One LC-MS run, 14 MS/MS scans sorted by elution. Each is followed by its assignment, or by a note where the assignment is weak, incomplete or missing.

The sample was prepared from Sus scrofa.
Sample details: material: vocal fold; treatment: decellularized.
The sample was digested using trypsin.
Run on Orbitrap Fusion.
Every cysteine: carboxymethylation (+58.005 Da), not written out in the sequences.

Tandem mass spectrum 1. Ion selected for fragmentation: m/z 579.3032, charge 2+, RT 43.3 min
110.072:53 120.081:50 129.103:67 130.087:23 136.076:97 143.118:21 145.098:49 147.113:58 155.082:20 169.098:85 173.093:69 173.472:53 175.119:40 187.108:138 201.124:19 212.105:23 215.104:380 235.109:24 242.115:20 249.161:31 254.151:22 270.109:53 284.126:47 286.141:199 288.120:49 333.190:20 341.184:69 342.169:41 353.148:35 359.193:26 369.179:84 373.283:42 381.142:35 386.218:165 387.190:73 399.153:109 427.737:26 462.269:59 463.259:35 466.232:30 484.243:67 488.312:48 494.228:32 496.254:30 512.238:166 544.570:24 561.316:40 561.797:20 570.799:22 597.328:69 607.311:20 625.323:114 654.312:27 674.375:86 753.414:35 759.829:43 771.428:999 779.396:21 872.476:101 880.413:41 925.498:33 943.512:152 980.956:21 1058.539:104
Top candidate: VDATPGEDLIK (99%)
Annotation:
110.072 53 ?
120.081 50 ?
129.103 67 y1-H2O
130.087 23 y1-NH3
136.076 97 ?
143.118 21 ?
145.098 49 internal-AT-CO
147.113 58 y1
155.082 20 internal-PG
169.098 85 ?
173.093 69 internal-AT
173.472 53 ?
175.119 40 ?
187.108 138 a2
201.124 19 ?
212.105 23 ?
215.104 380 b2
235.109 24 ?
242.115 20 ?
249.161 31 ?
254.151 22 ?
270.109 53 internal-DAT-H2O
284.126 47 internal-PGE
286.141 199 b3
288.120 49 internal-DAT
333.190 20 ?
341.184 69 ?
342.169 41 ?
353.148 35 ?
359.193 26 a4
369.179 84 b4-H2O
373.283 42 y3
381.142 35 ?
386.218 165 y7^2+
387.190 73 b4
399.153 109 internal-PGED
427.737 26 y8-H2O^2+
462.269 59 ?
463.259 35 y9-H2O^2+
466.232 30 b5-H2O
484.243 67 b5
488.312 48 y4
494.228 32 ?
496.254 30 ?
512.238 166 internal-PGEDL
544.570 24 ?
561.316 40 ?
561.797 20 ?
570.799 22 parent-NH3^2+
597.328 69 ?
607.311 20 ?
625.323 114 internal-PGEDLI
654.312 27 ?
674.375 86 y6
753.414 35 y7-H2O
759.829 43 ?
771.428 999 y7
779.396 21 ?
872.476 101 y8
880.413 41 b9-H2O
925.498 33 y9-H2O
943.512 152 y9
980.956 21 ?
1058.539 104 y10

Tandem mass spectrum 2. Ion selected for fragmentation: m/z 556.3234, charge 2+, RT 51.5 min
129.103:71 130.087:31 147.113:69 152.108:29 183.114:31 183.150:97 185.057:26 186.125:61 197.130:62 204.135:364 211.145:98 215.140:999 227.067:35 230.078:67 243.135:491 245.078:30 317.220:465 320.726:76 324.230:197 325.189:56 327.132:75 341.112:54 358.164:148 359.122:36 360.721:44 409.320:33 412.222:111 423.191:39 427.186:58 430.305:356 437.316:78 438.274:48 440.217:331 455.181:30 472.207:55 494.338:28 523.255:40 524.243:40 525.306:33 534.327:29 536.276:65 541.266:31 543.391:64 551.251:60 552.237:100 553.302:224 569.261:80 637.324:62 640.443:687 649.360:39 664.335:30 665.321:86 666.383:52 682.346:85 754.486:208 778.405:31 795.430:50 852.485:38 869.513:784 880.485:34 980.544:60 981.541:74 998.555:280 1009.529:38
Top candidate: LEDNPIILGK (99%)
Annotation:
129.103 71 y1-H2O
130.087 31 y1-NH3
147.113 69 y1
152.108 29 ?
183.114 31 ?
183.150 97 internal-PI-CO
185.057 26 ?
186.125 61 y2-H2O
197.130 62 ?
204.135 364 y2
211.145 98 internal-PI
215.140 999 a2
227.067 35 internal-ED-H2O
230.078 67 internal-DN
243.135 491 b2
245.078 30 internal-ED
317.220 465 y3
320.726 76 y6^2+
324.230 197 internal-PII
325.189 56 internal-NPI
327.132 75 internal-DNP
341.112 54 internal-EDN-H2O
358.164 148 b3
359.122 36 internal-EDN
360.721 44 ?
409.320 33 ?
412.222 111 ?
423.191 39 ?
427.186 58 ?
430.305 356 y4
437.316 78 internal-PIIL
438.274 48 internal-NPII
440.217 331 internal-DNPI
455.181 30 b4-NH3
472.207 55 b4
494.338 28 internal-PIILG
523.255 40 ?
524.243 40 ?
525.306 33 ?
534.327 29 ?
536.276 65 ?
541.266 31 a5
543.391 64 y5
551.251 60 b5-H2O
552.237 100 b5-NH3
553.302 224 ?
569.261 80 b5
637.324 62 ?
640.443 687 y6
649.360 39 ?
664.335 30 b6-H2O
665.321 86 b6-NH3
666.383 52 ?
682.346 85 b6
754.486 208 y7
778.405 31 b7-NH3
795.430 50 b7
852.485 38 y8-NH3
869.513 784 y8
880.485 34 ?
980.544 60 y9-H2O
981.541 74 y9-H2O isotope
998.555 280 y9
1009.529 38 ?

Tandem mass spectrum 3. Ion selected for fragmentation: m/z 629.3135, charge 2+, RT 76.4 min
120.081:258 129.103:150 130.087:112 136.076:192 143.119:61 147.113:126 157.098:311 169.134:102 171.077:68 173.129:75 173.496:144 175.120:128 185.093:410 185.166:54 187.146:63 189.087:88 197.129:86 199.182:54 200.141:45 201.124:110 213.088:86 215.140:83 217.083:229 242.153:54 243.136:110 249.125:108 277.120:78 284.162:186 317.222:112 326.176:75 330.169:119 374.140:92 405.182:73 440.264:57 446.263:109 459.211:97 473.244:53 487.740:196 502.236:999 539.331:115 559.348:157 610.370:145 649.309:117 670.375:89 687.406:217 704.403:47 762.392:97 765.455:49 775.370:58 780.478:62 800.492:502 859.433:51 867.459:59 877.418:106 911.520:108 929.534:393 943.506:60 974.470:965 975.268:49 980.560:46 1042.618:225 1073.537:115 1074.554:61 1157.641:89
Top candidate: SPVPDLFPPCK (99%)
Annotation:
120.081 258 F immonium
129.103 150 y1-H2O
130.087 112 y1-NH3
136.076 192 ?
143.119 61 ?
147.113 126 y1
157.098 311 a2
169.134 102 internal-PV-CO
171.077 68 ?
173.129 75 ?
173.496 144 ?
175.120 128 ?
185.093 410 b2
185.166 54 ?
187.146 63 ?
189.087 88 ?
197.129 86 internal-PV
199.182 54 ?
200.141 45 ?
201.124 110 ?
213.088 86 internal-PD
215.140 83 ?
217.083 229 ?
242.153 54 ?
243.136 110 ?
249.125 108 ?
277.120 78 ?
284.162 186 b3
317.222 112 ?
326.176 75 ?
330.169 119 ?
374.140 92 ?
405.182 73 y3
440.264 57 ?
446.263 109 ?
459.211 97 ?
473.244 53 internal-PDLF
487.740 196 y8^2+
502.236 999 y4
539.331 115 ?
559.348 157 ?
610.370 145 ?
649.309 117 y5
670.375 89 ?
687.406 217 ?
704.403 47 ?
762.392 97 y6
765.455 49 ?
775.370 58 ?
780.478 62 ?
800.492 502 ?
859.433 51 ?
867.459 59 ?
877.418 106 y7
911.520 108 ?
929.534 393 ?
943.506 60 ?
974.470 965 y8
975.268 49 ?
980.560 46 ?
1042.618 225 ?
1073.537 115 y9
1074.554 61 ?
1157.641 89 ?
Another precursor seems to contribute: TDLELQIEGLK/2 at m/z 629.85, with b2 = 217.083; y3 = 317.222; b3 = 330.169; y4 = 446.263; b4 = 459.211; y5 = 559.348; y6 = 687.406; y7 = 800.492; y8 = 929.534; y9 = 1042.618; y10 = 1157.641

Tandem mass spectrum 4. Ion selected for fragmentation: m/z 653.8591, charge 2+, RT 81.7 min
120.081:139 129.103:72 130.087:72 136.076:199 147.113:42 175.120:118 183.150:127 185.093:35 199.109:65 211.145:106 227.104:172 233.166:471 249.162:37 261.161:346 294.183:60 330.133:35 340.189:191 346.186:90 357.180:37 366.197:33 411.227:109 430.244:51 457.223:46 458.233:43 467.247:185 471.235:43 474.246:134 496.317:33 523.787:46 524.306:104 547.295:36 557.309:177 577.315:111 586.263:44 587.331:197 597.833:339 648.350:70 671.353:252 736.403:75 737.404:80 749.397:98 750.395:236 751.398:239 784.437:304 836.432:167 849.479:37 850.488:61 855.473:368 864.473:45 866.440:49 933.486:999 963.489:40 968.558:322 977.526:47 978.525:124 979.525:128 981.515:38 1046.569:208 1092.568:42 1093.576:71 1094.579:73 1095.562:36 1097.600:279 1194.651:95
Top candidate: FILPSTAFASPR (99%)
Annotation:
120.081 139 F immonium
129.103 72 ?
130.087 72 ?
136.076 199 ?
147.113 42 ?
175.120 118 y1
183.150 127 ?
185.093 35 ?
199.109 65 ?
211.145 106 ?
227.104 172 ?
233.166 471 a2
249.162 37 ?
261.161 346 b2
294.183 60 ?
330.133 35 ?
340.189 191 ?
346.186 90 ?
357.180 37 internal-PSTA
366.197 33 y7-H2O^2+
411.227 109 ?
430.244 51 y4
457.223 46 ?
458.233 43 ?
467.247 185 y9^2+
471.235 43 ?
474.246 134 ?
496.317 33 ?
523.787 46 y10^2+
524.306 104 ?
547.295 36 ?
557.309 177 ?
577.315 111 y5
586.263 44 ?
587.331 197 ?
597.833 339 ?
648.350 70 y6
671.353 252 ?
736.403 75 ?
737.404 80 ?
749.397 98 y7
750.395 236 ?
751.398 239 ?
784.437 304 ?
836.432 167 y8
849.479 37 ?
850.488 61 ?
855.473 368 ?
864.473 45 ?
866.440 49 ?
933.486 999 y9
963.489 40 ?
968.558 322 ?
977.526 47 ?
978.525 124 ?
979.525 128 ?
981.515 38 ?
1046.569 208 y10
1092.568 42 ?
1093.576 71 ?
1094.579 73 ?
1095.562 36 ?
1097.600 279 ?
1194.651 95 ?
Another precursor seems to contribute: IPPVNTNLENLYLQGNR/3 at m/z 652.35, with b2 = 211.145; y3 = 346.186; y4 = 474.246; y5 = 587.331; b7 = 736.403; y6 = 750.395; y8 = 977.526; b10 = 1092.568

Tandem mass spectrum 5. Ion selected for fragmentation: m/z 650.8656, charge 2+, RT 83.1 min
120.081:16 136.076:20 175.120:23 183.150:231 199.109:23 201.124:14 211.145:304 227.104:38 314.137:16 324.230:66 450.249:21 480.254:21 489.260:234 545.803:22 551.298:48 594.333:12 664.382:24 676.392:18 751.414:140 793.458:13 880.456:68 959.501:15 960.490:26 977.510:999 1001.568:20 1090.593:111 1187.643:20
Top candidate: LPIPESITGFAR (99%)
Annotation:
120.081 16 F immonium
136.076 20 ?
175.120 23 y1
183.150 231 a2
199.109 23 internal-PE-CO
201.124 14 internal-SI
211.145 304 b2
227.104 38 internal-PE
314.137 16 internal-PES
324.230 66 b3
450.249 21 y4
480.254 21 y9-H2O^2+
489.260 234 y9^2+
545.803 22 y10^2+
551.298 48 y5
594.333 12 y11^2+
664.382 24 y6
676.392 18 ?
751.414 140 y7
793.458 13 ?
880.456 68 y8
959.501 15 y9-H2O
960.490 26 y9-NH3
977.510 999 y9
1001.568 20 ?
1090.593 111 y10
1187.643 20 y11

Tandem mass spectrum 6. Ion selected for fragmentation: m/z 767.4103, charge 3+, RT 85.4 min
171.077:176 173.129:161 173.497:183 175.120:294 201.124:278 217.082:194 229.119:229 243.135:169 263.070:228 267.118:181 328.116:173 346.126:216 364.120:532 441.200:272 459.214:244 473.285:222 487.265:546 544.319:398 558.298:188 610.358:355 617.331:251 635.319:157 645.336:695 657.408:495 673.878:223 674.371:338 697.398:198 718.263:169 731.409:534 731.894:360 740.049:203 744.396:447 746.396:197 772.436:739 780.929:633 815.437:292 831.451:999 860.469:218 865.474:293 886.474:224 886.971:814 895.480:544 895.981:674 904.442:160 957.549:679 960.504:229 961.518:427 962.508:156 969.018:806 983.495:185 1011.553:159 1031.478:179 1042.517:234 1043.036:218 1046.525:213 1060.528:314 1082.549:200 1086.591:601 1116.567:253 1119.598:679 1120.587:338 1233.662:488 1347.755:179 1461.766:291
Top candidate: ESELIPAKDVVSATETEVALAK (90%)
Annotation:
171.077 176 ?
173.129 161 ?
173.497 183 ?
175.120 294 ?
201.124 278 y2-NH3
217.082 194 b2
229.119 229 ?
243.135 169 ?
263.070 228 ?
267.118 181 ?
328.116 173 b3-H2O
346.126 216 b3
364.120 532 ?
441.200 272 b4-H2O
459.214 244 b4
473.285 222 ?
487.265 546 ?
544.319 398 ?
558.298 188 ?
610.358 355 ?
617.331 251 ?
635.319 157 ?
645.336 695 ?
657.408 495 ?
673.878 223 ?
674.371 338 ?
697.398 198 ?
718.263 169 ?
731.409 534 ?
731.894 360 ?
740.049 203 ?
744.396 447 ?
746.396 197 ?
772.436 739 ?
780.929 633 y15^2+
815.437 292 ?
831.451 999 ?
860.469 218 y8
865.474 293 ?
886.474 224 ?
886.971 814 ?
895.480 544 ?
895.981 674 ?
904.442 160 ?
957.549 679 ?
960.504 229 ?
961.518 427 y9
962.508 156 ?
969.018 806 ?
983.495 185 b9
1011.553 159 ?
1031.478 179 ?
1042.517 234 ?
1043.036 218 ?
1046.525 213 ?
1060.528 314 ?
1082.549 200 ?
1086.591 601 ?
1116.567 253 ?
1119.598 679 y11
1120.587 338 ?
1233.662 488 ?
1347.755 179 ?
1461.766 291 ?

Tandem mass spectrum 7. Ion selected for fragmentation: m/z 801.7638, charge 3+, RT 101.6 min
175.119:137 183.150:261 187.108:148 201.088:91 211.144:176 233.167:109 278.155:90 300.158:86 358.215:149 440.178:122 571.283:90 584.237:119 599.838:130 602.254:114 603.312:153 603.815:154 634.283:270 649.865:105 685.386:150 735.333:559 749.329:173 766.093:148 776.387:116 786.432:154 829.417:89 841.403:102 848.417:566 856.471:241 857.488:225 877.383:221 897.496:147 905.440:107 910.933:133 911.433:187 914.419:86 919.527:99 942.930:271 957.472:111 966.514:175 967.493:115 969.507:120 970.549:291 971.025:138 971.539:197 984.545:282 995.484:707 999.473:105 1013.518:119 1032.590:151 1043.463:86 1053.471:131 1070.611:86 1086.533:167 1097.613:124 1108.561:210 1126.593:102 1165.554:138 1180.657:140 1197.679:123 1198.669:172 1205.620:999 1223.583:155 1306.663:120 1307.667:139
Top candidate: EAVLKLSDAGITPLFLTSQEDR (99%)
Annotation:
175.119 137 y1
183.150 261 internal-PL-CO
187.108 148 ?
201.088 91 b2
211.144 176 internal-PL
233.167 109 ?
278.155 90 ?
300.158 86 b3
358.215 149 internal-PLF
440.178 122 ?
571.283 90 ?
584.237 119 ?
599.838 130 b12^2+
602.254 114 ?
603.312 153 y10^2+
603.815 154 y10^2+ isotope
634.283 270 y5
649.865 105 ?
685.386 150 ?
735.333 559 y6
749.329 173 ?
766.093 148 ?
776.387 116 ?
786.432 154 ?
829.417 89 ?
841.403 102 ?
848.417 566 y7
856.471 241 b8
857.488 225 ?
877.383 221 ?
897.496 147 ?
905.440 107 ?
910.933 133 ?
911.433 187 ?
914.419 86 ?
919.527 99 ?
942.930 271 ?
957.472 111 ?
966.514 175 b10-H2O
967.493 115 b10-NH3
969.507 120 ?
970.549 291 ?
971.025 138 ?
971.539 197 ?
984.545 282 b10
995.484 707 y8
999.473 105 ?
1013.518 119 ?
1032.590 151 ?
1043.463 86 ?
1053.471 131 ?
1070.611 86 ?
1086.533 167 ?
1097.613 124 b11
1108.561 210 y9
1126.593 102 ?
1165.554 138 ?
1180.657 140 b12-H2O
1197.679 123 ?
1198.669 172 b12
1205.620 999 y10
1223.583 155 ?
1306.663 120 y11
1307.667 139 y11 isotope

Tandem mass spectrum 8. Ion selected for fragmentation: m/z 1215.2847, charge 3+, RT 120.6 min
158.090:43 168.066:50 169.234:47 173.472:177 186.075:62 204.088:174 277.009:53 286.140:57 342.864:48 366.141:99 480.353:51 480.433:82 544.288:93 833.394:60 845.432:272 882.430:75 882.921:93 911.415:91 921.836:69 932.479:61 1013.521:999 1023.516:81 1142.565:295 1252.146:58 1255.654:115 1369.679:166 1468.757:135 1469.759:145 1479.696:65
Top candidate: AYANDKFTPNEQVEGVVVTLVNLEPAPGFSANPR (90%)
Annotation:
158.090 43 y1-NH3
168.066 50 ?
169.234 47 ?
173.472 177 ?
186.075 62 ?
204.088 174 ?
277.009 53 ?
286.140 57 internal-VEG
342.864 48 ?
366.141 99 ?
480.353 51 ?
480.433 82 ?
544.288 93 y5
833.394 60 ?
845.432 272 y8
882.430 75 b16^2+
882.921 93 ?
911.415 91 b8
921.836 69 ?
932.479 61 ?
1013.521 999 y10
1023.516 81 ?
1142.565 295 y11
1252.146 58 ?
1255.654 115 y12
1369.679 166 y13
1468.757 135 y14
1469.759 145 y14 isotope
1479.696 65 ?

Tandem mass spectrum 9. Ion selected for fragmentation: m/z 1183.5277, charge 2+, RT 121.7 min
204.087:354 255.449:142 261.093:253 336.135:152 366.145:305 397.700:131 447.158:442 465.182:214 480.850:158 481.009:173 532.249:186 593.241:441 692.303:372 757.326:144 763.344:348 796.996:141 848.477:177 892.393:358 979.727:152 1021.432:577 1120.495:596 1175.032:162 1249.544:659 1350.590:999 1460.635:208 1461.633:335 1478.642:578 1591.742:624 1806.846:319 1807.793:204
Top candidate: MEADLSQLQTEVEEAVQECR (99%)
Annotation:
204.087 354 ?
255.449 142 ?
261.093 253 b2
336.135 152 y2
366.145 305 ?
397.700 131 ?
447.158 442 b4
465.182 214 y3
480.850 158 ?
481.009 173 ?
532.249 186 ?
593.241 441 y4
692.303 372 y5
757.326 144 b7-H2O
763.344 348 y6
796.996 141 ?
848.477 177 ?
892.393 358 y7
979.727 152 ?
1021.432 577 y8
1120.495 596 y9
1175.032 162 parent-NH3^2+
1249.544 659 y10
1350.590 999 y11
1460.635 208 y12-H2O
1461.633 335 y12-NH3
1478.642 578 y12
1591.742 624 y13
1806.846 319 y15
1807.793 204 ?

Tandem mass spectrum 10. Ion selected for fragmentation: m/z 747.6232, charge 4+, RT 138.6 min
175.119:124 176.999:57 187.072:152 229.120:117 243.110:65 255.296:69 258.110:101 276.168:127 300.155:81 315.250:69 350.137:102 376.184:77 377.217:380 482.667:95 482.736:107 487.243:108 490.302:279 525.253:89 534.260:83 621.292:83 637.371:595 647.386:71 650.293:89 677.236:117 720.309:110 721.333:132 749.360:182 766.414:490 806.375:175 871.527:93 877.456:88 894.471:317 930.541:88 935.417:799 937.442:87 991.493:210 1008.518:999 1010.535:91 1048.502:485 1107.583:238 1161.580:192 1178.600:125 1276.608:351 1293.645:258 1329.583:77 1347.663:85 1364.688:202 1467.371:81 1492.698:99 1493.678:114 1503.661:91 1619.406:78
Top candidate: VPSSSYGAGELLDFSLADAVNQEFLTTR (99%)
Annotation:
175.119 124 y1
176.999 57 ?
187.072 152 internal-GE
229.120 117 internal-LD
243.110 65 internal-NQ
255.296 69 ?
258.110 101 internal-QE
276.168 127 y2
300.155 81 internal-GEL
315.250 69 ?
350.137 102 internal-DFS
376.184 77 ?
377.217 380 y3
482.667 95 ?
482.736 107 ?
487.243 108 ?
490.302 279 y4
525.253 89 ?
534.260 83 ?
621.292 83 b6
637.371 595 y5
647.386 71 ?
650.293 89 ?
677.236 117 ?
720.309 110 ?
721.333 132 ?
749.360 182 ?
766.414 490 y6
806.375 175 b9
871.527 93 ?
877.456 88 ?
894.471 317 y7
930.541 88 ?
935.417 799 b10
937.442 87 ?
991.493 210 y8-NH3
1008.518 999 y8
1010.535 91 ?
1048.502 485 b11
1107.583 238 y9
1161.580 192 b12
1178.600 125 ?
1276.608 351 b13
1293.645 258 y11
1329.583 77 ?
1347.663 85 y12-NH3
1364.688 202 y12
1467.371 81 ?
1492.698 99 b15-H2O
1493.678 114 ?
1503.661 91 ?
1619.406 78 ?

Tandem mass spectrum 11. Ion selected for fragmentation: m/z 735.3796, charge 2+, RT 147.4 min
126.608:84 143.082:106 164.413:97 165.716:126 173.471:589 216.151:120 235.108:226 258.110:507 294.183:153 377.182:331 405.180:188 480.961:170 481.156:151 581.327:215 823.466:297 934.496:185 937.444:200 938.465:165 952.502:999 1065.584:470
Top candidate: AADFIEELSSLFK (99%)
Annotation:
126.608 84 ?
143.082 106 b2
164.413 97 ?
165.716 126 ?
173.471 589 ?
216.151 120 ?
235.108 226 ?
258.110 507 b3
294.183 153 y2
377.182 331 a4
405.180 188 b4
480.961 170 ?
481.156 151 ?
581.327 215 y5
823.466 297 y7
934.496 185 y8-H2O
937.444 200 ?
938.465 165 ?
952.502 999 y8
1065.584 470 y9

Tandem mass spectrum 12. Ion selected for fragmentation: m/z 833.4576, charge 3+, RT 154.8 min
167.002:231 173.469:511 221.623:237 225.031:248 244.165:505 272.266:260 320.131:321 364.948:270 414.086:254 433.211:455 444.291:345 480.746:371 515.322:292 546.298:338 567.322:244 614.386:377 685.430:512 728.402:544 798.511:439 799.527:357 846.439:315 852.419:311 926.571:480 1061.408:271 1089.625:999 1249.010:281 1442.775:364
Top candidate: ATM(ox)ILTVGGTAYTIYQLAVASLPK (90%)
Annotation:
167.002 231 ?
173.469 511 ?
221.623 237 ?
225.031 248 ?
244.165 505 y2
272.266 260 ?
320.131 321 b3
364.948 270 ?
414.086 254 ?
433.211 455 b4
444.291 345 ?
480.746 371 ?
515.322 292 y5
546.298 338 b5
567.322 244 ?
614.386 377 y6
685.430 512 y7
728.402 544 b7-H2O
798.511 439 y8
799.527 357 ?
846.439 315 ?
852.419 311 ?
926.571 480 y9
1061.408 271 ?
1089.625 999 y10
1249.010 281 ?
1442.775 364 ?

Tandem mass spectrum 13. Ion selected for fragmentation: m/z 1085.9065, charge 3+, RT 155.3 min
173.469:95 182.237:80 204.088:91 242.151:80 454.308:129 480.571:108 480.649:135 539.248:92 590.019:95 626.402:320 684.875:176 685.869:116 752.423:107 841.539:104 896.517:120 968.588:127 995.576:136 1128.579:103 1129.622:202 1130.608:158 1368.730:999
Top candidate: AAVLVQQWVSYADTELIPAACGATLPALGLR (60%)
Annotation:
173.469 95 ?
182.237 80 ?
204.088 91 ?
242.151 80 b3
454.308 129 b5
480.571 108 ?
480.649 135 ?
539.248 92 ?
590.019 95 ?
626.402 320 y6
684.875 176 y14^2+
685.869 116 ?
752.423 107 ?
841.539 104 ?
896.517 120 b8
968.588 127 y10
995.576 136 b9
1128.579 103 ?
1129.622 202 y11
1130.608 158 ?
1368.730 999 y14

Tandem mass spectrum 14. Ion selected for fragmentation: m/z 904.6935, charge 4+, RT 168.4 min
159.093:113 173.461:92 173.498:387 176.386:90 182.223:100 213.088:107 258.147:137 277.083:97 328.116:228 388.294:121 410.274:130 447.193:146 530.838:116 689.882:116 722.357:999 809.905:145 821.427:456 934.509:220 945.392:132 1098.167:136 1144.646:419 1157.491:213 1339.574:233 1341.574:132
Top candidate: SVAQDNTDNPDLSIIWIDPDDFPLLVPYWEK (90%)
Annotation:
159.093 113 W immonium
173.461 92 ?
173.498 387 ?
176.386 90 ?
182.223 100 ?
213.088 107 internal-PD
258.147 137 b3
277.083 97 ?
328.116 228 internal-DPD
388.294 121 ?
410.274 130 ?
447.193 146 ?
530.838 116 ?
689.882 116 ?
722.357 999 y5
809.905 145 y13^2+
821.427 456 y6
934.509 220 y7
945.392 132 b9
1098.167 136 ?
1144.646 419 y9
1157.491 213 b11
1339.574 233 b13-H2O
1341.574 132 ?